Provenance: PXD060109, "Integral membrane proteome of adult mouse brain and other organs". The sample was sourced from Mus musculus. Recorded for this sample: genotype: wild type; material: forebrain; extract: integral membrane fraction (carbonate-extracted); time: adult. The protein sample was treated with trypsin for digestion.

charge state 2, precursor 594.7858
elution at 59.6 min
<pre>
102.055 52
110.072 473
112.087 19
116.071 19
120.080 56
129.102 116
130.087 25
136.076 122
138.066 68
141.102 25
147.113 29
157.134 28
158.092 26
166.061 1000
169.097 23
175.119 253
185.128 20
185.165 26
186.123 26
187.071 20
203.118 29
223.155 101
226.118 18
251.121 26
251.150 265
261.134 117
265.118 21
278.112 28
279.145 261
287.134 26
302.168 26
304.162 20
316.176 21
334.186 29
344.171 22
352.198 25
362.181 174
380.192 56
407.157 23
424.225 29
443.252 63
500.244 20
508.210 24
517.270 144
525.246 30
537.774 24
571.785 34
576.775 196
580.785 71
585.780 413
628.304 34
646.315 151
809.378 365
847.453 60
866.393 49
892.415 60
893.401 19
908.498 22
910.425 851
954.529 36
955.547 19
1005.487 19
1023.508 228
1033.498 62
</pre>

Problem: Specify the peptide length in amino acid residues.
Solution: 9 amino acid residues.

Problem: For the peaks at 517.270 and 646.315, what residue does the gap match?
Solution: Between the peaks lies a gap of 129.045, matching glutamate (E), for which the residue mass is 129.043.

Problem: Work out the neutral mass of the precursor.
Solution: M = (m/z − 1.00728) × 2 = 1187.557 Da.

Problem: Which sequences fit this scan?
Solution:
#1 [+27.9949]-HLTYENVER - 0.90

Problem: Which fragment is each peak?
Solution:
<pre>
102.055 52 imm(E)
110.072 473 imm(H)
112.087 19 imm(R-NH3)
116.071 19 none
120.080 56 none
129.102 116 none
130.087 25 none
136.076 122 imm(Y)
138.066 68 a1
141.102 25 none
147.113 29 none
157.134 28 none
158.092 26 y1-NH3
166.061 1000 b1
169.097 23 none
175.119 253 y1
185.128 20 none
185.165 26 none
186.123 26 none
187.071 20 none
203.118 29 none
223.155 101 none
226.118 18 none
251.121 26 none
251.150 265 a2
261.134 117 b2-H2O
265.118 21 int. TY
278.112 28 none
279.145 261 b2
287.134 26 y2-NH3
302.168 26 none
304.162 20 y2
316.176 21 none
334.186 29 none
344.171 22 none
352.198 25 a3
362.181 174 b3-H2O
380.192 56 b3
407.157 23 int. YEN
424.225 29 none
443.252 63 none
500.244 20 y4-NH3
508.210 24 none
517.270 144 y4
525.246 30 b4-H2O
537.774 24 none
571.785 34 none
576.775 196 none
580.785 71 none
585.780 413 prec-H2O²⁺
628.304 34 y5-H2O
646.315 151 y5
809.378 365 y6
847.453 60 none
866.393 49 none
892.415 60 y7-H2O
893.401 19 y7-NH3
908.498 22 none
910.425 851 y7
954.529 36 none
955.547 19 none
1005.487 19 none
1023.508 228 y8
1033.498 62 none
</pre>

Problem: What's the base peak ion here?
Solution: m/z 166.061 is identified as b1, representing the first residue (H), charge 1+.

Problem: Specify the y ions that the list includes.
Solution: y1, y2, y4, y5, y6, y7 and y8.

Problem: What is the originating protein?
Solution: Ras-related protein Rab-11B (Rab11b, P46638), residues 96 to 104; the same sequence is also encoded elsewhere (other genes: 1).